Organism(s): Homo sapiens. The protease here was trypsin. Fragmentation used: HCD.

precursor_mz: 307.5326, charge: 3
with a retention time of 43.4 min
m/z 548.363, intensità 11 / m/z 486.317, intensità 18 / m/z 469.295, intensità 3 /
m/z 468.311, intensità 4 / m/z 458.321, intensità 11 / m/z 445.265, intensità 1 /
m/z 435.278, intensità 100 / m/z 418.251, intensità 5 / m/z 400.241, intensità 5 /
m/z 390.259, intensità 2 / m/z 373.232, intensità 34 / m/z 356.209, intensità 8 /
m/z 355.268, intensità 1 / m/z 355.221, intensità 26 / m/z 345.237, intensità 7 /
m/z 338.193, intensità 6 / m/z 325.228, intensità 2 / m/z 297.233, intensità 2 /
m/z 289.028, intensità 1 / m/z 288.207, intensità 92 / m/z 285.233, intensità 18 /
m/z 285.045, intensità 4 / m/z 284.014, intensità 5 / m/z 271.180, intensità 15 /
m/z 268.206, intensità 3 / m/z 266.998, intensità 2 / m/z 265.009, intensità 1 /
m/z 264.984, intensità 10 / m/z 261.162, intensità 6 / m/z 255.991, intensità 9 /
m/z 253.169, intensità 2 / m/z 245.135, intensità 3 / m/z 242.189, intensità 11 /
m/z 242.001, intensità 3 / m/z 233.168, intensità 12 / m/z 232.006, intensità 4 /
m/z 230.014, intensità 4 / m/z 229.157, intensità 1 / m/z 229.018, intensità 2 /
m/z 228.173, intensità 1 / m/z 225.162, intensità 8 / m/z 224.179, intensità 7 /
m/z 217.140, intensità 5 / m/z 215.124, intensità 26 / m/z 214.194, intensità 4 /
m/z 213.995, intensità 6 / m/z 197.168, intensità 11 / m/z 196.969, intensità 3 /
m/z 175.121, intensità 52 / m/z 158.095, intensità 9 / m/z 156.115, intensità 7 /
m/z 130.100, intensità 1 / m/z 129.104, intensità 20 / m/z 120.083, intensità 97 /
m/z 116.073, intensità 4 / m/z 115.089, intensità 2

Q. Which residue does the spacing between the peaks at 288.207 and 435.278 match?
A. The residue matching the gap of 147.071 is phenylalanine (F), residue mass 147.068.

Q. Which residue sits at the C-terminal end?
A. R (arginine).

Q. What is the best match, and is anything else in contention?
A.
- KLMIFLR - 0.99

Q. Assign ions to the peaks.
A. 435.278 (y3) | 120.083 (immonium F) | 288.207 (y2) | 175.121 (y1) | 373.232 (b3) | 355.221 (b3-H2O) | 486.317 (b4) | 271.180 (y2-NH3) | 233.168 (internal-IF-CO) | 242.189 (b2) | 548.363 (y4) | 458.321 (a4) | 158.095 (y1-NH3) | 356.209 (b3-NH3) | 225.162 (b2-NH3) | 224.179 (b2-H2O) | 345.237 (a3) | 261.162 (internal-IF) | 418.251 (y3-NH3) | 217.140 (internal-LM-CO) | 214.194 (a2) | 468.311 (b4-H2O) | 469.295 (b4-NH3) | 245.135 (internal-LM)

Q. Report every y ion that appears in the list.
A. y1, y2, y3 and y4.

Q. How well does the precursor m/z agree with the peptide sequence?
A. We calculate m/z 307.5299, so the error is +8.9 ppm.

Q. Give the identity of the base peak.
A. The peak at m/z 435.278 is the ion y3, which here means the last 3 residues (FLR), charge 1+.